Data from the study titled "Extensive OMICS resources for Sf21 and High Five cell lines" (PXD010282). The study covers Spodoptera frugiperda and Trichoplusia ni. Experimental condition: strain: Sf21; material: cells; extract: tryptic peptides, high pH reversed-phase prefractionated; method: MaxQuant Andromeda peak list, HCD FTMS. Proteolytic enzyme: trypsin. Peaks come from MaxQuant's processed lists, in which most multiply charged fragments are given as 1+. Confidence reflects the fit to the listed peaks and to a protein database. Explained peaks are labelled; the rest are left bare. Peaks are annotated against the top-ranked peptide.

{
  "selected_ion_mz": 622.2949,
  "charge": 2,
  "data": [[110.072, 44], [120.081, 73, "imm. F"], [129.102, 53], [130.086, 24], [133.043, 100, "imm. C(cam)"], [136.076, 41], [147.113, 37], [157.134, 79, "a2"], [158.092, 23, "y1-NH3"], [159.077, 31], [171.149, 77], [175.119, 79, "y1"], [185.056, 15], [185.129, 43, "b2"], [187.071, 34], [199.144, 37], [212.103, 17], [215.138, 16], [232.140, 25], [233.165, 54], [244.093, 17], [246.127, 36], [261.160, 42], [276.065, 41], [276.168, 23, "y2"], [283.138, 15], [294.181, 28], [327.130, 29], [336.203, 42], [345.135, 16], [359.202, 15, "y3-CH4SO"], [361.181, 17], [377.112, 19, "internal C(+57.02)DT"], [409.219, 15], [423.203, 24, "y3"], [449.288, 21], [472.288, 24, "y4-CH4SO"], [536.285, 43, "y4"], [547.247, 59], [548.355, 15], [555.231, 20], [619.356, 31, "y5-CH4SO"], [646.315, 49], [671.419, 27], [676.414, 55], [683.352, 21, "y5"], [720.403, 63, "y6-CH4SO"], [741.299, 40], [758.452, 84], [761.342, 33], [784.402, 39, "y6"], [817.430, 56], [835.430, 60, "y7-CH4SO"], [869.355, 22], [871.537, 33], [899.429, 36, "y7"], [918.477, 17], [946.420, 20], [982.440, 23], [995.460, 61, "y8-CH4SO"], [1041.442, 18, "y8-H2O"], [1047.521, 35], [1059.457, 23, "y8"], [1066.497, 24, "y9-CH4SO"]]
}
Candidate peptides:
1. LAC(+57.02)DTFLM(+15.99)TR - 99%
Formula: C52H86N14O17S2 | Intensity explained: 39% | Bonds covered: 8 of 9 | Observed mass: 1242.575 Da | Peptide ends: one end was not made by the enzyme